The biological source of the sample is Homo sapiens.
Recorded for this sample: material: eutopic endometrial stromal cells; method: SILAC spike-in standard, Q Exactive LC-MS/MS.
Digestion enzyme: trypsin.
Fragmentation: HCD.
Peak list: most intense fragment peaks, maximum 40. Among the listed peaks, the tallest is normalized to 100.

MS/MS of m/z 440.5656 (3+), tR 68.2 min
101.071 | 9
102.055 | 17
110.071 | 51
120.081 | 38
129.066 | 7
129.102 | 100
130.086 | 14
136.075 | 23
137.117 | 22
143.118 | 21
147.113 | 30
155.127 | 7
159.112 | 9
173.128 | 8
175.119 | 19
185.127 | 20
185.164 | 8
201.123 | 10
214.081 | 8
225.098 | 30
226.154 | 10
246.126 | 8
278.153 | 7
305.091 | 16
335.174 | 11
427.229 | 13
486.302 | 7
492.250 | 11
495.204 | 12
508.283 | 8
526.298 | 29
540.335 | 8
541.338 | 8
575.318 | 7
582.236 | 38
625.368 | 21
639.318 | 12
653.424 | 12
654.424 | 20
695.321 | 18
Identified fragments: y1 +K 147.113 | y2 +M 278.153 | y3 +G 335.174 | y4 +C(+57.02) 495.204 | y5 +S 582.236 | y6 +I 695.321 | b2 +KP 226.154 | b4 +NS 427.229 | b5 +V 526.298 | b6 +V 625.368 | y1-H2O 129.102 | y1-NH3 130.086 | b5-H2O 508.283 | internal SC(+57.02)G 305.091
Potential peptides:
1. KPNSVVISC(+57.02)GMK 99%
Mods: carbamidomethylation on C9
Chemical formula: C55H98N16O17S2
Precursor mass error: +0.9 ppm
Bonds covered: 9 of 11
Observed mass: 1318.675 Da